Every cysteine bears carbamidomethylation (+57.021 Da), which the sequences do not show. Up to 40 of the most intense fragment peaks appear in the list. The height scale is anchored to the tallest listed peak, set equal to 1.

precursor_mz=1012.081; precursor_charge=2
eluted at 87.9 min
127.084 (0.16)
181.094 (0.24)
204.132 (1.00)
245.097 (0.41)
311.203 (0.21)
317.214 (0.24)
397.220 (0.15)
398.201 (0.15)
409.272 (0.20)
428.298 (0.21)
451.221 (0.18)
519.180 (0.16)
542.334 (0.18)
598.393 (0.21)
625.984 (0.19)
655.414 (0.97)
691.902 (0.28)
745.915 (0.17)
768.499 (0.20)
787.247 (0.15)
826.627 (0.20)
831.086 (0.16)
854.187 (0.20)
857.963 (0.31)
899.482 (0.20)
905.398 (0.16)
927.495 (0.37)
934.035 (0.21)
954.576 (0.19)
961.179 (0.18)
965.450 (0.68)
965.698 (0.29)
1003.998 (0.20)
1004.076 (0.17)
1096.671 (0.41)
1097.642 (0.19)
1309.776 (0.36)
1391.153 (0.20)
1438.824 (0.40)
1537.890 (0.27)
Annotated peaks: 204.132 (y2+), 317.214 (y3+), 598.393 (y6+), 655.414 (y7+), 768.499 (y8+), 1096.671 (y11+), 1309.776 (y13+), 1438.824 (y14+), 1537.890 (y15+), 934.035 (y18++), 927.495 (b9+), 397.220 (b4-H2O+), 398.201 (b4-NH3+)
Proposed sequence: GVSK[+43.0058]AVENVNTIIGPALIGK (low)

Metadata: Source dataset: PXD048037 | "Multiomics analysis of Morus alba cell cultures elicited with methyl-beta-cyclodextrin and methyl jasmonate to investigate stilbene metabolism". The sample was obtained from Morus alba. The peptides result from digestion with trypsin. How were the spectra acquired? On 6550 iFunnel Q-TOF LC/MS, using CID.